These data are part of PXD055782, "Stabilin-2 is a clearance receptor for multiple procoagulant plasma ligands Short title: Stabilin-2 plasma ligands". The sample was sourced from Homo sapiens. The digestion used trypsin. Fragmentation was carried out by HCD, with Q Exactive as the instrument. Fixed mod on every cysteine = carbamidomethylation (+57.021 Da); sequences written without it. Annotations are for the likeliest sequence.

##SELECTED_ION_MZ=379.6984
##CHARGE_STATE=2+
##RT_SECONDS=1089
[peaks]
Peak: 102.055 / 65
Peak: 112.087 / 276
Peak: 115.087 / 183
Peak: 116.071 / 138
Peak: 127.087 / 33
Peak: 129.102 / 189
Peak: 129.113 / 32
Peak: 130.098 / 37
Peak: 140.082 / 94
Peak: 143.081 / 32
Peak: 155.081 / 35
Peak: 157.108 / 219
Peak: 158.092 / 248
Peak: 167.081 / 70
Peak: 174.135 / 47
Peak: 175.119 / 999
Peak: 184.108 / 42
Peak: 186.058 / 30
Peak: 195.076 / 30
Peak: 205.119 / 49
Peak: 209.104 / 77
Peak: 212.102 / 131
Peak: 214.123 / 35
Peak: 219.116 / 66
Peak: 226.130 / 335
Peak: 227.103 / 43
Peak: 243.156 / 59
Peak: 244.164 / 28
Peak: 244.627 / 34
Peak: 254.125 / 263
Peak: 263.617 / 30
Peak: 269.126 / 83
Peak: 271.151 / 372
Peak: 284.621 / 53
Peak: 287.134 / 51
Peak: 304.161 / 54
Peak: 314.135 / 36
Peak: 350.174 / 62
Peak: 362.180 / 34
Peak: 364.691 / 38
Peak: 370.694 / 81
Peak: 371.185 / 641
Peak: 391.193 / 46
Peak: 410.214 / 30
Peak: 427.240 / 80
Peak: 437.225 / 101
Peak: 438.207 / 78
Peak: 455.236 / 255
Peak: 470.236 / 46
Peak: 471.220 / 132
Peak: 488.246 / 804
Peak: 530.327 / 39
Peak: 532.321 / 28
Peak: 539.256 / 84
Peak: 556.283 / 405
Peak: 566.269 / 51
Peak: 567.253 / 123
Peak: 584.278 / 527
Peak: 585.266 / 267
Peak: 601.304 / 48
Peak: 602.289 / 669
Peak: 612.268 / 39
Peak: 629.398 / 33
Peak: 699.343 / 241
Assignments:
- E immonium, 102.055
- R-NH3 immonium, 112.087
- internal GP-CO, 127.087
- a1, 129.113
- internal GP, 155.081
- y1-H2O, 157.108
- y1-NH3, 158.092
- y1, 175.119
- internal GGP, 212.102
- b5-H2O++, 219.116
- a3, 243.156
- y4++, 244.627
- b3-NH3, 254.125
- b3, 271.151
- y2-NH3, 287.134
- y2, 304.161
- internal PSE, 314.135
- parent-H2O++, 370.694
- parent-NH3++, 371.185
- y3, 391.193
- a5, 427.240
- b5-H2O, 437.225
- b5-NH3, 438.207
- b5, 455.236
- y4-H2O, 470.236
- y4-NH3, 471.220
- y4, 488.246
- a6, 556.283
- b6-H2O, 566.269
- b6-NH3, 567.253
- b6, 584.278
- y6-NH3, 585.266
- y6, 602.289
Likeliest peptide: RGGPSER
Match confidence: more likely than not